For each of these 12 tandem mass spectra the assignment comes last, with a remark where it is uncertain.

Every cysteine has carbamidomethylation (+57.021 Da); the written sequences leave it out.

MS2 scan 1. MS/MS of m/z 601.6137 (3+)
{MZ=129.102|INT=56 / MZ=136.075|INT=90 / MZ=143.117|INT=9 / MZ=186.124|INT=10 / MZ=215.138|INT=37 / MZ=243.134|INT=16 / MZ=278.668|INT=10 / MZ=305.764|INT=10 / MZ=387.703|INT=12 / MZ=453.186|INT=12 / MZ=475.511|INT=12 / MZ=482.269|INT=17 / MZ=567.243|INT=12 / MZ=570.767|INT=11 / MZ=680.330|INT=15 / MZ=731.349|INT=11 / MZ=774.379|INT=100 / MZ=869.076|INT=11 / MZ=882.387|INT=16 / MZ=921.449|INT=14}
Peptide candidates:
1. RPEVYEFSDIDM[+15.9949]TGK, 90%
Mass error: +0.0 ppm
Backbone bonds with an ion: 5 of 14
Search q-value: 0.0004
Neutral mass: 1801.819 Da
Residues whose order the peaks leave open: R1-V4, Y5-E6, S8-D9, D11-K15
Identified fragments: b6 at 774.379, immonium Y at 136.075, y1-H2O at 129.102, b4 at 482.269, y8 at 882.387, y6 at 680.330, b7 at 921.449, y5 at 567.243, y2-H2O at 186.124

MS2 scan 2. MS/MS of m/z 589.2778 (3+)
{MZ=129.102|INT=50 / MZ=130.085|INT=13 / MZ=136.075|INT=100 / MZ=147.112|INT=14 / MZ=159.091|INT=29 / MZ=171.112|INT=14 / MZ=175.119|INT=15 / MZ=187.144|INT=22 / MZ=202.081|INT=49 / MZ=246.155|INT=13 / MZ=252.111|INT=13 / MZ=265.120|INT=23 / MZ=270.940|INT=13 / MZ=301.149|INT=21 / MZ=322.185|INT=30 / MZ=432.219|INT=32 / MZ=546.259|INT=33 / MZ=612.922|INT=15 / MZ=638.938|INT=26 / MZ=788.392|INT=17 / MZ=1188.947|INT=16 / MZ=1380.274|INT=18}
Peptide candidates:
1. SNVLVM[+15.9949]GTCELNGEAR, 55%
2. SNVLVM[+15.9949]GTCEINGEAR, 35%
These differ only by I and L, which have the same mass.
Neutral mass: 1764.812 Da
Identified fragments (first sequence): b2 at 202.081, y5 at 546.259, y4 at 432.219, y5-NH3 2+ at 265.120, b3 at 301.149, y7 at 788.392, y1 at 175.119, y2 at 246.155

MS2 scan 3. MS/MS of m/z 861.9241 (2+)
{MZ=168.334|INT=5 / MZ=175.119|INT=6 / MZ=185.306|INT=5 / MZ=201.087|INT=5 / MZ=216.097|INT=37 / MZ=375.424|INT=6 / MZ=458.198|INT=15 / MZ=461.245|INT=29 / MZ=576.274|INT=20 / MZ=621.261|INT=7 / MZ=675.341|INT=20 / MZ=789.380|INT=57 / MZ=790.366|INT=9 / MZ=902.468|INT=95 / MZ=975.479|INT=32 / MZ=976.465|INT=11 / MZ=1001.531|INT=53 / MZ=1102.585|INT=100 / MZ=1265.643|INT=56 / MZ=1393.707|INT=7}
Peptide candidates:
1. NTNQYTVLNVDQASR, 99%
Mass error: +0.2 ppm
Backbone bonds with an ion: 11 of 14
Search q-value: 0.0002
Neutral mass: 1721.834 Da
Residues whose order the peaks leave open: N1-T2, Q12-S14
Identified fragments: y10 at 1102.585, y8 at 902.468, y7 at 789.380, y11 at 1265.643, y9 at 1001.531, b2 at 216.097, y4 at 461.245, y6 at 675.341, y5 at 576.274, b4 at 458.198, y12 at 1393.707, b5 at 621.261, y1 at 175.119

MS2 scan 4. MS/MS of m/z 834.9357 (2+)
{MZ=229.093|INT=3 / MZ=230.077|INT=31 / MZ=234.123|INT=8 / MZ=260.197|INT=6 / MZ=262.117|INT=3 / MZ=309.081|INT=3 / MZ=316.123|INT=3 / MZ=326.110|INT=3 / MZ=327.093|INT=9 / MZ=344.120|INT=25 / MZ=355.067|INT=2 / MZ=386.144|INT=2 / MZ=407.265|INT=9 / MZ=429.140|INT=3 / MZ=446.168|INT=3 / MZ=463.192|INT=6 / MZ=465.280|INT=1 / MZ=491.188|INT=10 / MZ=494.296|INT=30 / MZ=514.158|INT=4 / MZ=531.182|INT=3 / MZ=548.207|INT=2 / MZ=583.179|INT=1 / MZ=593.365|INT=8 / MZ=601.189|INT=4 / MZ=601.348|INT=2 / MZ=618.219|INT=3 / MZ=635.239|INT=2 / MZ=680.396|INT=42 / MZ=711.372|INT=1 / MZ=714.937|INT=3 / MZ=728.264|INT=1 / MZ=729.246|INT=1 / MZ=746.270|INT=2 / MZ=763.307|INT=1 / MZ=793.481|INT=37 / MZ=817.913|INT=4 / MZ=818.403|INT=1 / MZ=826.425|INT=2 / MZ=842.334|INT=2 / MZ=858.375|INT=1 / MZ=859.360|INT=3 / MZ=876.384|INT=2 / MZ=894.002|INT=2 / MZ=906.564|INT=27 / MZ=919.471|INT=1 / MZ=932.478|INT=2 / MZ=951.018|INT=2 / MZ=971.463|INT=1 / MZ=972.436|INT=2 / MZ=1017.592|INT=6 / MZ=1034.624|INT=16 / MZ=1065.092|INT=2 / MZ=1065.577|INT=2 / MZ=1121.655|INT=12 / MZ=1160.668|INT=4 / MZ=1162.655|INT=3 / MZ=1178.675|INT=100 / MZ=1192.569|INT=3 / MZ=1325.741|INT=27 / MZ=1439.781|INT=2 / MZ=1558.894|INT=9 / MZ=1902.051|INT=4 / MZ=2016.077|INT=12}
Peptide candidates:
1. DNNFGSQLLSVSFIK, 99%
Mass error: +3.0 ppm
Backbone bonds with an ion: 12 of 14
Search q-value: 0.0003
Neutral mass: 1667.857 Da
Residues whose order the peaks leave open: D1-N2, I14-K15
Identified fragments: y11 at 1178.675, y6 at 680.396, y7 at 793.481, b2 at 230.077, y4 at 494.296, y12 at 1325.741, y8 at 906.564, b3 at 344.120, y9 at 1034.624, y10 at 1121.655, b4 at 491.188, y3 at 407.265, b3-NH3 at 327.093, internal-NF-CO at 234.123, y5 at 593.365, y2 at 260.197, a4 at 463.192, y9-NH3 at 1017.592, y11-H2O at 1160.668, b6-NH3 at 618.219, b5-NH3 at 531.182, b3-H2O at 326.110, internal-NF at 262.117, b8-NH3 at 859.360, a3 at 316.123, internal-NN at 229.093, prec-NH3 2+ at 826.425, b9-NH3 at 972.436, b7-NH3 at 746.270, y13 at 1439.781, b6 at 635.239, b5 at 548.207, b8 at 876.384, b9-H2O at 971.463, b8-H2O at 858.375

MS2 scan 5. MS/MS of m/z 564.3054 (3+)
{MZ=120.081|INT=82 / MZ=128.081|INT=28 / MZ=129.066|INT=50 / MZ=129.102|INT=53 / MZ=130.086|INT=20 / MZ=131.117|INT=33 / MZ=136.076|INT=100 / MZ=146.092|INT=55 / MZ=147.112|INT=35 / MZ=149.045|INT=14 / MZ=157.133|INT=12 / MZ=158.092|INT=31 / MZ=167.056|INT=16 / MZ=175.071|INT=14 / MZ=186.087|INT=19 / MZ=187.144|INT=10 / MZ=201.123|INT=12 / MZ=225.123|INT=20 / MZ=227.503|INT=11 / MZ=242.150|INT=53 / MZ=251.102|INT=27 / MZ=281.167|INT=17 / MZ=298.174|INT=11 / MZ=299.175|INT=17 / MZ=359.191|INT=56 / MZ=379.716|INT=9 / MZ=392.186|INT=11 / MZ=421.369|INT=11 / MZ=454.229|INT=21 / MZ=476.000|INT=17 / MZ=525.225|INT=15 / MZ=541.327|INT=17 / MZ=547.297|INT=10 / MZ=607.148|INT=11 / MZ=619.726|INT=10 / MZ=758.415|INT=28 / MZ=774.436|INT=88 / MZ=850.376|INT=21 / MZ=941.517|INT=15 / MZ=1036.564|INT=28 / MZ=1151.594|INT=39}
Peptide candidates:
1. IQNAIDYVSSLKPDK, 90%
Mass error: +0.4 ppm
Backbone bonds with an ion: 6 of 14
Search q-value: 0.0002
Neutral mass: 1689.894 Da
Residues whose order the peaks leave open: I1-Q2, N3-I5, Y7-V8, S9-K12, P13-D14
Identified fragments: immonium Y at 136.076, y7 at 774.436, y3 at 359.191, b2 at 242.150, y1-H2O at 129.102, y10 at 1151.594, y1 at 147.112, y9 at 1036.564, y1-NH3 at 130.086, b2-NH3 at 225.123

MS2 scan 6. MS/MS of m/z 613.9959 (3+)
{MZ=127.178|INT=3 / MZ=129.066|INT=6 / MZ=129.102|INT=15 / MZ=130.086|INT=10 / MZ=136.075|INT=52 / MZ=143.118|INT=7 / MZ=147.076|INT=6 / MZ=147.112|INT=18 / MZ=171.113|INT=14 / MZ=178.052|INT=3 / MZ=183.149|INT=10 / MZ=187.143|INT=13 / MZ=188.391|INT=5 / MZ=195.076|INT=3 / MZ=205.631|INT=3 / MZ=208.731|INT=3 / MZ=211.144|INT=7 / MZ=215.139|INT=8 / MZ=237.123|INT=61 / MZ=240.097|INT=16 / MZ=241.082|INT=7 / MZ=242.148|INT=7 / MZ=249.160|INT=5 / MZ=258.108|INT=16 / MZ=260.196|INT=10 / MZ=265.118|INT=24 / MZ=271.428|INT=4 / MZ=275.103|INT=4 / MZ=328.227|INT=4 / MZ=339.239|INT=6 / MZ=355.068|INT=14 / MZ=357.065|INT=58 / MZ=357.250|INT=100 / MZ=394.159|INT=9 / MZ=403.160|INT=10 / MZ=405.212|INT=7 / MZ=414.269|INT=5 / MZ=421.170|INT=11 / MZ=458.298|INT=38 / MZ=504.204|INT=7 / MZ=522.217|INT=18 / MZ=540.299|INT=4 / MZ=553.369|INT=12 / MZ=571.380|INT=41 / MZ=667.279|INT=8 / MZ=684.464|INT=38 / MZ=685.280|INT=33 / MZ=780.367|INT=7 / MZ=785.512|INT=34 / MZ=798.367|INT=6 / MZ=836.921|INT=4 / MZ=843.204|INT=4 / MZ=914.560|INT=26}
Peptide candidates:
1. TYEQYLQETILTPLK, 99%
Mass error: -0.4 ppm
Backbone bonds with an ion: 13 of 14
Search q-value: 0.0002
Neutral mass: 1838.966 Da
Residues whose order the peaks leave open: T1-Y2
Identified fragments: y3 at 357.250, a2 at 237.123, immonium Y at 136.075, y5 at 571.380, y4 at 458.298, y6 at 684.464, y7 at 785.512, b5 at 685.280, y8 at 914.560, b2 at 265.118, y1 at 147.112, b4 at 522.217, internal-EQ-H2O at 240.097, internal-EQ at 258.108, y1-H2O at 129.102, internal-TI-CO at 187.143, y5-H2O at 553.369, internal-YEQ at 421.170, y2 at 260.196, internal-YEQ-H2O at 403.160, internal-PL-CO at 183.149, y1-NH3 at 130.086, b3 at 394.159, internal-TI at 215.139, b5-H2O at 667.279, internal-QYL at 405.212, internal-LQ at 242.148, internal-PL at 211.144, b4-H2O at 504.204, b6 at 798.367, y3-H2O at 339.239

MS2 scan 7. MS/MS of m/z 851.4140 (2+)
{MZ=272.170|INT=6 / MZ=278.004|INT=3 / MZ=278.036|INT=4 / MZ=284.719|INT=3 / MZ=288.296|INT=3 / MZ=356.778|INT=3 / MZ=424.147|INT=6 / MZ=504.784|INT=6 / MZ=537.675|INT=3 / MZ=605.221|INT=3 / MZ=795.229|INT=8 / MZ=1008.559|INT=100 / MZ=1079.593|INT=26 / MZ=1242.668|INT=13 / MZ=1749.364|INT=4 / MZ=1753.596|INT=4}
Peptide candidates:
1. EDGSAYAPQGGVNLAPR, 90%
Mass error: +1.0 ppm
Backbone bonds with an ion: 4 of 16
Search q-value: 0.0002
Neutral mass: 1700.813 Da
Residues whose order the peaks leave open: E1-A5, P8-A15, P16-R17
Identified fragments: y10 at 1008.559, y11 at 1079.593, y12 at 1242.668, y10 2+ at 504.784, y2 at 272.170, b6-H2O at 605.221

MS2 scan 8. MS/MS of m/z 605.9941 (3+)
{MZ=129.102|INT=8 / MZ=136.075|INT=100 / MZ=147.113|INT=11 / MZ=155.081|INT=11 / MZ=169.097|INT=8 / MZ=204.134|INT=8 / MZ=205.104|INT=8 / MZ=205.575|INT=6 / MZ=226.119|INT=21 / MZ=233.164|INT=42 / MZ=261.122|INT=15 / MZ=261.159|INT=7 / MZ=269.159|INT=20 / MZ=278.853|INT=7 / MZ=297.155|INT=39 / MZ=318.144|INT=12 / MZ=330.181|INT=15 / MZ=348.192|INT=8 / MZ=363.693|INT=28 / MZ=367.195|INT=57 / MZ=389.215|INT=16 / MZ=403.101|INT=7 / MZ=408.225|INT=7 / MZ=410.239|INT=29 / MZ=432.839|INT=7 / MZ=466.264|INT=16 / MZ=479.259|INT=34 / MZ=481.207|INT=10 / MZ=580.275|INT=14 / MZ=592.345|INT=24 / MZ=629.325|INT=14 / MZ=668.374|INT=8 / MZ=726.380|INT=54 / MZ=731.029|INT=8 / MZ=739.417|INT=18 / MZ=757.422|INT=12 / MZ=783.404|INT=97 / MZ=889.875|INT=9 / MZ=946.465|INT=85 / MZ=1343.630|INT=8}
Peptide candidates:
1. LFSLPAGAIYGPYVYGK, 99%
Mass error: -0.1 ppm
Backbone bonds with an ion: 11 of 16
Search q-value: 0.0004
Neutral mass: 1814.960 Da
Residues whose order the peaks leave open: L1-F2, L4-A8
Identified fragments: immonium Y at 136.075, y7 at 783.404, y8 at 946.465, y3 at 367.195, y6 at 726.380, a2 at 233.164, internal-PAGA at 297.155, internal-PAGAI at 410.239, y6 2+ at 363.693, internal-PAG at 226.119, b8-H2O at 739.417, y4 at 466.264, internal-PY at 261.122, b3-H2O at 330.181, internal-PYVYG at 580.275, y5 at 629.325, b8 at 757.422, internal-YGP at 318.144, y1 at 147.113, internal-GP at 155.081, internal-YGPY at 481.207, y2 at 204.134, b7-H2O at 668.374, internal-PA at 169.097, b3 at 348.192, y1-H2O at 129.102, b2 at 261.159

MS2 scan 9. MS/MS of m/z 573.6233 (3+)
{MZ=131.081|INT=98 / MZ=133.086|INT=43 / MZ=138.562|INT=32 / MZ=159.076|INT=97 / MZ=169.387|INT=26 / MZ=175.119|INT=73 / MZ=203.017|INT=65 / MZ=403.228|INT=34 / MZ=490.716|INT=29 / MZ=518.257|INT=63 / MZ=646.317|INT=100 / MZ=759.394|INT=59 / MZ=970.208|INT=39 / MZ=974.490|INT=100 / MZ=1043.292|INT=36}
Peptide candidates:
1. SASASEIVSGALQDLDR, 90%
Mass error: -0.1 ppm
Backbone bonds with an ion: 7 of 16
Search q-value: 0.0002
Neutral mass: 1717.848 Da
Residues whose order the peaks leave open: S1-A2, S3-I7, S9-A11, L12-Q13, L15-D16
Identified fragments: y9 at 974.490, b7 at 646.317, a2 at 131.081, b2 at 159.076, y1 at 175.119, y4 at 518.257, y6 at 759.394, y3 at 403.228

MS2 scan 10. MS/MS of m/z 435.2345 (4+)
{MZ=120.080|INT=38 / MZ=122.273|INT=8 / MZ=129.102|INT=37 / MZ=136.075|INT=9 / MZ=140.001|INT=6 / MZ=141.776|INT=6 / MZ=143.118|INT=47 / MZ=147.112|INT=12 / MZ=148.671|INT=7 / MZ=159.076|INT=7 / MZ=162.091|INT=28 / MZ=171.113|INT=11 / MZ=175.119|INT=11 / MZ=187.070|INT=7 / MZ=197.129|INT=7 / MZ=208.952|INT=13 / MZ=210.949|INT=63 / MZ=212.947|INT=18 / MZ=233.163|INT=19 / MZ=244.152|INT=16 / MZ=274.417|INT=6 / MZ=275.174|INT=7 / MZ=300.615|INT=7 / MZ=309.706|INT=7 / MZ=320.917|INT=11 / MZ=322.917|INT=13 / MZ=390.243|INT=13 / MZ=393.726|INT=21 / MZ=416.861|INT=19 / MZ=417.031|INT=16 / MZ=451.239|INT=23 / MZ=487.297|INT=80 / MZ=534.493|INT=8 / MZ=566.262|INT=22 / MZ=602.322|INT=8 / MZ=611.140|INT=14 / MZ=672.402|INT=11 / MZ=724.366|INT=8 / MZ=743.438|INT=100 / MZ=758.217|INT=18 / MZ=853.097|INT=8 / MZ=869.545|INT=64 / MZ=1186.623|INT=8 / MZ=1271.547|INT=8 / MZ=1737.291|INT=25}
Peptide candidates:
1. GIFKDYIDALDPSKR, 99%
Mass error: -0.5 ppm
Backbone bonds with an ion: 8 of 14
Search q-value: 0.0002
Neutral mass: 1736.909 Da
Residues whose order the peaks leave open: G1-I2, F3-Y6, A9-L10, S13-K14
Identified fragments: y4 at 487.297, a2 at 143.118, immonium F at 120.080, y8 2+ at 451.239, y7 2+ at 393.726, y4 2+ at 244.152, y3 at 390.243, b2 at 171.113, y1 at 175.119, immonium Y at 136.075, b6 at 724.366, y5 at 602.322

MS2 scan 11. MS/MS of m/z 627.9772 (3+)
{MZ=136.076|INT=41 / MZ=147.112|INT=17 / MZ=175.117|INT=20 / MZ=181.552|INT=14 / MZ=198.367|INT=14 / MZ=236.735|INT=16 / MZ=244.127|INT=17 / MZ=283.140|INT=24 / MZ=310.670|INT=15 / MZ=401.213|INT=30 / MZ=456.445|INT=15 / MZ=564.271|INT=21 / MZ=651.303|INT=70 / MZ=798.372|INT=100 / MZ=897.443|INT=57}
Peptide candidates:
1. NLM[+15.9949]PANSAAVVFSYPER, 90%
Mass error: +0.4 ppm
Backbone bonds with an ion: 6 of 16
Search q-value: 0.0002
Neutral mass: 1880.910 Da
Residues whose order the peaks leave open: N1-V10, P15-E16
Identified fragments: y6 at 798.372, y5 at 651.303, y7 at 897.443, immonium Y at 136.076, y3 at 401.213, internal-PAN at 283.140, y4 at 564.271, y1 at 175.117

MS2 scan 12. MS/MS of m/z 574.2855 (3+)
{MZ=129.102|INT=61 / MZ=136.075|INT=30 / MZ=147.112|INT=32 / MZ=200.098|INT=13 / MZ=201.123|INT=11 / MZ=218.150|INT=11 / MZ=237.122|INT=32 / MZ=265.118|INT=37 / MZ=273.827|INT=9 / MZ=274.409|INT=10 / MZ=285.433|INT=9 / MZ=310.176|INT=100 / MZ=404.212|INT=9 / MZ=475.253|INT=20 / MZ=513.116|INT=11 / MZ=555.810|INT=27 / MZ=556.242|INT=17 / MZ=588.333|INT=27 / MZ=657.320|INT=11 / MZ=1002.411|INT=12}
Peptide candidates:
1. AKAEAADM[+15.9949]ESILAADAK, 90%
Mass error: -0.1 ppm
Backbone bonds with an ion: 6 of 16
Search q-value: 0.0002
Neutral mass: 1719.835 Da
Residues whose order the peaks leave open: A1-D7, M8-I11, A14-D15
Identified fragments: y1-H2O at 129.102, y1 at 147.112, y6 at 588.333, y5 at 475.253, b10-H2O at 1002.411, y2-NH3 at 201.123, y2 at 218.150, b7 at 657.320, y4 at 404.212

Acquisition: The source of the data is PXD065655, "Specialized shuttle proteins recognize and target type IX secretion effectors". The specimen is from Flavobacterium johnsoniae. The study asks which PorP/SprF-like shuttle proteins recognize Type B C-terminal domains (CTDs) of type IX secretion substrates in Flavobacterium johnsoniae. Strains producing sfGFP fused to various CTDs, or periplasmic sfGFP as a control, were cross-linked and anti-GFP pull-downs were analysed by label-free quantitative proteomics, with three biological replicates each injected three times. Protein digestion was performed with trypsin. Run on Q Exactive Plus. Fragment peaks have been charge-reduced to 1+ wherever their charge could be determined.